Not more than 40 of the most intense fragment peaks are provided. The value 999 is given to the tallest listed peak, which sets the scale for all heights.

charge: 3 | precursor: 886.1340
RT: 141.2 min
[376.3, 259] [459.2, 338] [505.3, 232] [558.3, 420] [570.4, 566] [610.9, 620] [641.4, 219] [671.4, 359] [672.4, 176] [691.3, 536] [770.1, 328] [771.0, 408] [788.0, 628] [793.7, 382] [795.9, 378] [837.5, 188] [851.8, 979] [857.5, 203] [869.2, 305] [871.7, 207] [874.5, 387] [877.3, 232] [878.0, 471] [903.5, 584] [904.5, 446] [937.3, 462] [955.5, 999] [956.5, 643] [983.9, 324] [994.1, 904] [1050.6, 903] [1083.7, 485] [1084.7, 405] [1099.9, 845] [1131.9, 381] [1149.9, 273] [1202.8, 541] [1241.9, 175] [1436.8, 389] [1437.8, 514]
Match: (+229.16)-FQWPDTLGFDHQGNLLVVANR - 99%
Modifications: a TMT 6/10/11-plex tag on the N-terminus
Formula: C119[13C]4H183N32[15N]O33
Mass error: +1.5 ppm
Cleavages seen: 12 of 20
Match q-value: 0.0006
Order taken from the database: F1-Q2, P4-D5, T6-L7, G8-D10, G13-N14, V18-N20
What each peak is: 459.2 (y4+); 558.3 (y5+); 671.4 (y6+); 955.5 (y9+); 1083.7 (y10+); 610.9 (y11++); 770.1 (y14++); 877.3 (y16++); 983.9 (y18++); 505.3 (b2+); 691.3 (b3+); 903.5 (b5+); 1436.8 (b10+); 851.8 (b12++); 937.3 (b14++); 1099.9 (b17++); 1241.9 (b20++); 871.7 (b13-NH3++); 672.4 (y6+ iso1); 956.5 (y9+ iso1); 1084.7 (y10+ iso1)

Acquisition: The origin of the sample is Paratrimastix pyriformis. Experimental condition: material: cells; tmt channels: differential centrifugation subcellular fractions (LOPIT). Digestion was done with trypsin. Tandem mass spectra were obtained on Orbitrap Fusion by means of CID fragmentation. Fragment tolerance: 0.5 m/z.